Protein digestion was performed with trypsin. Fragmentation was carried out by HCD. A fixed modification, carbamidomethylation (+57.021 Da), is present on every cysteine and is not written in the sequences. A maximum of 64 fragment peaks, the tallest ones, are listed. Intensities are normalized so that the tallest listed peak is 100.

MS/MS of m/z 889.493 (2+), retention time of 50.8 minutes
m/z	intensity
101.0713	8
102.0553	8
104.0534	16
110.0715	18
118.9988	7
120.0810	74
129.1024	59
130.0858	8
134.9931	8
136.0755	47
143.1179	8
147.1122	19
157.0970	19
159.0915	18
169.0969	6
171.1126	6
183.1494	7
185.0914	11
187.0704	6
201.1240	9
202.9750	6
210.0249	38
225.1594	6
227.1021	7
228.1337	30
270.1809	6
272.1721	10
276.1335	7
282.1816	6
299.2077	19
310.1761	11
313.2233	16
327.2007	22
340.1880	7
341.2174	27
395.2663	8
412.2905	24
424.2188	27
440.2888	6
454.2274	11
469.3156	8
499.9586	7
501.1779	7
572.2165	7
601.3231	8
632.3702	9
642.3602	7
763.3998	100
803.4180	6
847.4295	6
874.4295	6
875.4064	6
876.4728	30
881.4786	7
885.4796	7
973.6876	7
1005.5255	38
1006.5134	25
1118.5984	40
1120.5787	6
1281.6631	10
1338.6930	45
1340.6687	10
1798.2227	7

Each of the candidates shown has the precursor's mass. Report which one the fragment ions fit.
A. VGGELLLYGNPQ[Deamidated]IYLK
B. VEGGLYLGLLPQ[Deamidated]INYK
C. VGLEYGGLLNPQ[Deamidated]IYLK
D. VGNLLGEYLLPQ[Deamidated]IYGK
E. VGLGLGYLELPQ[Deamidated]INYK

Answer: E (VGLGLGYLELPQ[Deamidated]INYK). Matched fragment ions of the b and y series: 3 for A, 5 for B, 4 for C, 3 for D and 13 for E.

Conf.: 98%
Ions assigned:
102.0553	imm. E
129.1024	a2
130.0858	y1-NH3
136.0755	imm. Y
143.1179	int. GL-CO
147.1122	y1
157.0970	b2
171.1126	int. GL
227.1021	int. PQ[Deamidated]
228.1337	int. IN
270.1809	b3
299.2077	a4
310.1761	y2
327.2007	b4
340.1880	int. ELP
341.2174	int. GLGL
412.2905	a5
424.2188	y3
440.2888	b5
454.2274	int. PQ[Deamidated]IN
642.3602	b7-H2O
763.3998	y6
876.4728	y7
1005.5255	y8
1118.5984	y9
1281.6631	y10
1338.6930	y11